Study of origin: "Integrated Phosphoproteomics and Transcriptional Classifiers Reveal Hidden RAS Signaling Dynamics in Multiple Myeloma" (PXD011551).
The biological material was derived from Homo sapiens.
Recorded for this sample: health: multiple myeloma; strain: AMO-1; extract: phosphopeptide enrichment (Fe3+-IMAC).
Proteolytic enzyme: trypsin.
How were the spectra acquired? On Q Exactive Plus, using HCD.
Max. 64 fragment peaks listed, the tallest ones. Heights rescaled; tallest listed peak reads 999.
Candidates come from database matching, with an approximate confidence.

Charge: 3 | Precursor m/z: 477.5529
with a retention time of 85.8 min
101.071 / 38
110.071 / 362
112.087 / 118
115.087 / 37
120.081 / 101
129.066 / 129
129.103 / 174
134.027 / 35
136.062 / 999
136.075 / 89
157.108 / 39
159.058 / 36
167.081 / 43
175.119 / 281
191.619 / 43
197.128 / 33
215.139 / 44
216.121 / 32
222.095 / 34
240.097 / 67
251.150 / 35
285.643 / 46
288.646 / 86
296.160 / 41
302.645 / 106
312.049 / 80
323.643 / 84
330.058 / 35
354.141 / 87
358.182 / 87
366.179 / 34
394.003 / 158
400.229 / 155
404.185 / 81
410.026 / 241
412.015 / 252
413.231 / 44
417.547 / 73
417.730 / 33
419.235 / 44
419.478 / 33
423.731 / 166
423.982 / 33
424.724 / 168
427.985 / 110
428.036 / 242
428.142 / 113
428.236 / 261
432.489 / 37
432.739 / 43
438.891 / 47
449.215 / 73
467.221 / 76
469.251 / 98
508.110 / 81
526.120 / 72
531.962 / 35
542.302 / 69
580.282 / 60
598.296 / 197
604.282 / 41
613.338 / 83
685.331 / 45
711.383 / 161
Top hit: QQDLHLES(ph)PQR
P(correct): 0.99
Runners-up: none
Modifications: phosphorylation on S8
Error: +1.2 ppm
Bonds covered: 2 of 10
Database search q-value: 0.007
Protein match: Coiled-coil domain-containing protein 86 (CCDC86, Q9H6F5)
Protein's organism: Homo sapiens
Residues whose order the peaks leave open: Q1-S8, P9-Q10
Fragment ions:
101.071  a1
110.071  H immonium
112.087  R-NH3 immonium
157.108  y1-H2O
175.119  y1
240.097  b2-NH3
302.645  b5-H2O++
354.141  b3-H2O
366.179  internal DLH
400.229  y3
424.724  y7-H3PO4++
467.221  b4-H2O
469.251  y4-H3PO4
598.296  y5-H3PO4
604.282  b5-H2O
711.383  y6-H3PO4